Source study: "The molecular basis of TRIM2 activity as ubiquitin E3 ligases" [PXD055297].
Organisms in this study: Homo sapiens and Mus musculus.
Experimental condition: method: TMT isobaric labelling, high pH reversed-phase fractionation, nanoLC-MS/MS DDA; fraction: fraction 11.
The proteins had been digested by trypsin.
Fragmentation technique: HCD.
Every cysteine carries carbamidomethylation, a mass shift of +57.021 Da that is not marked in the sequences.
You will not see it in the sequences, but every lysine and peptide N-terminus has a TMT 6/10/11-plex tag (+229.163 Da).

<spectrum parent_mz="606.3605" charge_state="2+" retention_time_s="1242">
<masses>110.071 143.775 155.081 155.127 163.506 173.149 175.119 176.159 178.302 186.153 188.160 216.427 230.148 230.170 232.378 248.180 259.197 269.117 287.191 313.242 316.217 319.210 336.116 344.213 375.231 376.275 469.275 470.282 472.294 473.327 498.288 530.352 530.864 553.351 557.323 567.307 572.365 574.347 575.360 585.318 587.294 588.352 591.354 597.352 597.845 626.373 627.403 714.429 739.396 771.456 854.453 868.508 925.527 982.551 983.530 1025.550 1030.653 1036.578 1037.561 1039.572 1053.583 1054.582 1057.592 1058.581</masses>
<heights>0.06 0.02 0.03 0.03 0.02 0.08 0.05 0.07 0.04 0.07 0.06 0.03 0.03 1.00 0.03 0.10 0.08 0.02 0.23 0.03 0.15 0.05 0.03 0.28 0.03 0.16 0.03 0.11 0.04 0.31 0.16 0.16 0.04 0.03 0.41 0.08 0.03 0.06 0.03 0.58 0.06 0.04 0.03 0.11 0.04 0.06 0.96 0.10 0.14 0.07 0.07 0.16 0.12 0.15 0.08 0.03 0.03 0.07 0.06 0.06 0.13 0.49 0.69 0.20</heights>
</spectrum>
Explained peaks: y1 at 376.275 | y2 at 473.327 | y3 at 530.352 | y4 at 627.403 | y5 at 714.429 | y6 at 771.456 | y7 at 868.508 | y8 at 925.527 | b1 at 287.191 | b2 at 344.213 | b4 at 498.288 | b5 at 585.318 | b7 at 739.396 | b5-H2O at 567.307 | a1 at 259.197 | a2 at 316.217 | a5 at 557.323 | parent-H2O++ at 597.352 | parent-NH3++ at 597.845 | internal GP at 155.081 | whole tag at 230.170
Candidate sequences:
- GGPGSPGPK, 99%
PTMs: only the fixed ones; Elemental formula: C48[13C]8H92N12[15N]2O15; Monoisotopic mass: 1210.7076 Da; Precursor mass error: -0.9 ppm; Bonds covered: 8 of 8; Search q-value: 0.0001; Observed mass: 1210.706 Da; Residues whose order the peaks leave open: none